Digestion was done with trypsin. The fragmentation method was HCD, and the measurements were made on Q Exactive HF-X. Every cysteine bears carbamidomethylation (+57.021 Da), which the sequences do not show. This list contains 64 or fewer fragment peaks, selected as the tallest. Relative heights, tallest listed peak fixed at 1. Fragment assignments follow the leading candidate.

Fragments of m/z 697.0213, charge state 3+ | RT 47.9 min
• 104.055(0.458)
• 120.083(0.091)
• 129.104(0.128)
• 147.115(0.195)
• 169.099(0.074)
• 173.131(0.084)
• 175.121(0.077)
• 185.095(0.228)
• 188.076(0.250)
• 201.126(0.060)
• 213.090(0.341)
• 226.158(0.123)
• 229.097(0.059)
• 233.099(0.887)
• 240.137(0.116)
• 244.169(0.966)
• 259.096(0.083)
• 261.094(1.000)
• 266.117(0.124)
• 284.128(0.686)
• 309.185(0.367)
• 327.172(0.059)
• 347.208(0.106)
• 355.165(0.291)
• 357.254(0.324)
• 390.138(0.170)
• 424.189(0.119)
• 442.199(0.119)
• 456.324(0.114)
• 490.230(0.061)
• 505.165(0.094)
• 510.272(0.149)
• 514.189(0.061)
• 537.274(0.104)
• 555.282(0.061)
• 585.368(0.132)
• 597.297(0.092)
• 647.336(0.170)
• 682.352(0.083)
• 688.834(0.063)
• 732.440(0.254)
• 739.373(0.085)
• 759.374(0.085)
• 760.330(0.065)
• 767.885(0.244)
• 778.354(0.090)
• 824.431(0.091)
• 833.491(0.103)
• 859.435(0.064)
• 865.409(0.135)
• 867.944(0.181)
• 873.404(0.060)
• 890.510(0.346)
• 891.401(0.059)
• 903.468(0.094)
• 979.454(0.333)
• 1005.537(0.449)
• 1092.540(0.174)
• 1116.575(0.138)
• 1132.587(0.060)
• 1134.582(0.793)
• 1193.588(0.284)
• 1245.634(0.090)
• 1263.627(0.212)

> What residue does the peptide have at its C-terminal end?
It is arginine (R).

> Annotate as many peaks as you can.
175.121	y1+
347.208	y3+
510.272	y4+
647.336	y5+
865.409	y7+
979.454	y8+
490.230	y8++
1092.540	y9+
1193.588	y10+
597.297	y10++
682.352	y12++
739.373	y13++
767.885	y14++
824.431	y15++
867.944	y16++
903.468	y17++
213.090	b2+
284.128	b3+
355.165	b4+
442.199	b5+
555.282	b6+
759.374	y14-NH3++
859.435	y16-NH3++
266.117	b3-H2O+
424.189	b5-H2O+
537.274	b6-H2O+
185.095	a2+
327.172	a4+
229.097	int. GNG
240.137	int. PAA
104.055	immonium M

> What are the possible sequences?
1. DPAASLGNGLTINSMHYTAR (near certain)
Probably mixed in: MEEDGTFEVLPK (2+, m/z 697.84): y1+ 147.115, y2+ 244.169, b2+ 261.094, y3+ 357.254, b3+ 390.138, y4+ 456.324, b4+ 505.165, y5+ 585.368, y6+ 732.440, y7+ 833.491, y8+ 890.510, y9+ 1005.537, y10+ 1134.582, y11+ 1263.627